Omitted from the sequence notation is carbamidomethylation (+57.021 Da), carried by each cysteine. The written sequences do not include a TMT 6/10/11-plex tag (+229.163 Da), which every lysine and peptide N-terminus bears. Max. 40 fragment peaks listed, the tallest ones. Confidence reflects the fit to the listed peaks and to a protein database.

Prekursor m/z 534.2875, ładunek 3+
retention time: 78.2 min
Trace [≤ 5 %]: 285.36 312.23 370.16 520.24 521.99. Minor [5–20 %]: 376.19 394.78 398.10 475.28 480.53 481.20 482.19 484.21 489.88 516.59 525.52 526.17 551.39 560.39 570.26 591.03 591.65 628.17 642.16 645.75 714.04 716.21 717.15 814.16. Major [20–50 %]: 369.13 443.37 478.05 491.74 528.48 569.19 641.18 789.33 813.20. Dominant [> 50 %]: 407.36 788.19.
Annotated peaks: 369.13 = y3, 482.19 = y4, 569.19 = y5, 716.21 = y6, 813.20 = y7, 407.36 = y7^2, 481.20 = y8^2, 478.05 = b2, 641.18 = b3, 788.19 = b4, 394.78 = b4^2, 443.37 = b5^2, 516.59 = b6^2, 560.39 = b7^2, 645.75 = b9^2, 714.04 = b10^2, 398.10 = y7-H2O^2, 551.39 = b7-H2O^2, 528.48 = parent-H2O^3, 370.16 = y3 13C, 570.26 = y5 13C, 642.16 = b3 13C, 717.15 = y6 13C, 789.33 = b4 13C, 814.16 = y7 13C
Leading candidate: FTYFPFSLGHR
ID confidence: confident
Modifications: only the fixed ones | Molecular formula: C76[13C]4H110N17[15N]O17 | Calculated mass: 1599.8401 Da | Precursor error: +0.4 ppm | Matched intensity: 80% | Bonds covered: 9 of 10 | Protein's organism: Mus musculus | Order not fixed by the main ion series: F1-T2

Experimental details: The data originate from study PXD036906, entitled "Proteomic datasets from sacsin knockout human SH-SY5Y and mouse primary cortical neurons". In terms of species, the sample is from Mus musculus. Protease: trypsin. Fragmentation method: CID. The fragment scans are low resolution (about ±0.5 m/z).